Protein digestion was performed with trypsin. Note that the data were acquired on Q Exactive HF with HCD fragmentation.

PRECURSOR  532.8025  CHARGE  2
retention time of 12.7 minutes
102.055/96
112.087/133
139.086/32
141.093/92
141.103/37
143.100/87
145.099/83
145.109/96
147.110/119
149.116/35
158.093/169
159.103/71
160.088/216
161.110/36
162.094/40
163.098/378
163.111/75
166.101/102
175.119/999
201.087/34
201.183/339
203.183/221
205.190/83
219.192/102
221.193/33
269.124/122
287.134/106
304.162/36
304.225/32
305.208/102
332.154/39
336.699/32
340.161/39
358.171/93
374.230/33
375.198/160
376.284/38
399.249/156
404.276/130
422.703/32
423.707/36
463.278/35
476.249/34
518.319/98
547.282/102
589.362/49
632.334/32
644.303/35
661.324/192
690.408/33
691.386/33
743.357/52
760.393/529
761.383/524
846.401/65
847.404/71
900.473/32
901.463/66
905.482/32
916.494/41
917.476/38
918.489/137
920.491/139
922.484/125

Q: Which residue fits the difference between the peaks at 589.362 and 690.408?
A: Between the peaks lies a gap of 101.046, matching threonine (T), for which the residue mass is 101.048.

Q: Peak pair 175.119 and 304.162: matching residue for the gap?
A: The gap equals 129.043 and corresponds to glutamate (E), which has a residue mass of 129.043.

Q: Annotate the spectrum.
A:
m/z 175.119: y_1
m/z 661.324: y_6
m/z 158.093: y_1-NH3
m/z 375.198: y_3
m/z 112.087: imm. R-NH3
m/z 404.276: b_1
m/z 287.134: y_2-NH3
m/z 547.282: y_5
m/z 518.319: b_2
m/z 102.055: imm. E
m/z 358.171: y_3-NH3
m/z 589.362: b_3
m/z 376.284: a_1
m/z 304.162: y_2
m/z 644.303: y_6-NH3
m/z 476.249: y_4
m/z 690.408: b_4

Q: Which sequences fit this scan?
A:
#1 [+304.2054]-VNATAER 0.99

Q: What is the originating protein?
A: Acetolactate synthase small subunit (ilvN, B0JVP1), residues 91 to 97.

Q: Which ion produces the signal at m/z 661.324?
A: m/z 661.324 is y_6: the last 6 residues (NATAER), charge 1+.

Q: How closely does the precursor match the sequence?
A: Error in ppm: -2.3 (calculated m/z 532.8037).